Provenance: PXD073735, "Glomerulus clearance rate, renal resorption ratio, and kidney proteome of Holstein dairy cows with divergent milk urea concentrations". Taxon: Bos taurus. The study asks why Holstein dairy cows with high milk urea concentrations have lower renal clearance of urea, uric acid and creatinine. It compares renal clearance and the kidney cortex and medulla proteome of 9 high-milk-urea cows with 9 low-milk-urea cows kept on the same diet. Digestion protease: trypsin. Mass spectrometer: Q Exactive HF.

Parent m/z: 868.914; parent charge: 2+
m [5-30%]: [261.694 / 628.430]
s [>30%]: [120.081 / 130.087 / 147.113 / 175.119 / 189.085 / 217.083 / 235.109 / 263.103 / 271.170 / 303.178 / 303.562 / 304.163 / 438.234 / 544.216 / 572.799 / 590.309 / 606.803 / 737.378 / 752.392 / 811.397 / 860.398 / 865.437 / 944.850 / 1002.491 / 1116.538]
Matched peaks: 120.081 immonium F, 175.119 y1, 235.109 a2, 263.103 b2, 303.178 y2, 590.309 y4, 606.803 y9-NH3^2, 737.378 y5, 811.397 y13^2, 860.398 p-NH3^2, 865.437 y6, 1002.491 y7, 1116.538 y8
Call: DFSSALNHQFC(pam)IQR (confidence 99%)
Mods: propionamide on C11; Calculated mass: 1735.8100 Da; Intensity explained: 61%; Bond coverage: 9 of 13; Order not fixed by the main ion series: S3-L6, C11-I12